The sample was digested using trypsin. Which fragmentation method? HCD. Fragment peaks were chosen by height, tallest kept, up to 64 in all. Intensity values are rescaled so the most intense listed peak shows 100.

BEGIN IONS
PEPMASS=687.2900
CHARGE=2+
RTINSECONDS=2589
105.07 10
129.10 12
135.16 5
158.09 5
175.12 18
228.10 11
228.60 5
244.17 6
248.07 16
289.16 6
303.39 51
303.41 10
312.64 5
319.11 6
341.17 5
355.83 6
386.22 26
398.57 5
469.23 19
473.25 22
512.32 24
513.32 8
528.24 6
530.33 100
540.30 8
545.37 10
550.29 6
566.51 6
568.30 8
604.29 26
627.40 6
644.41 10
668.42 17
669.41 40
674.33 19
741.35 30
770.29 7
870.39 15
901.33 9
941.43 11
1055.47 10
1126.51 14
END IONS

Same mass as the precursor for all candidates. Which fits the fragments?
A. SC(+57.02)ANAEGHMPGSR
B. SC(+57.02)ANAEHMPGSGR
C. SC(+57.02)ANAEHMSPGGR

Best fit: C

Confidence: firm, 99%
Fragment ions: 158.09 y(1)-NH3 | 175.12 y(1) | 248.07 b(2) | 289.16 y(3) | 319.11 b(3) | 386.22 y(4) | 473.25 y(5) | 528.24 y(10)^2+ | 604.29 y(6) | 741.35 y(7) | 770.29 b(7) | 870.39 y(8) | 901.33 b(8) | 941.43 y(9) | 1055.47 y(10) | 1126.51 y(11)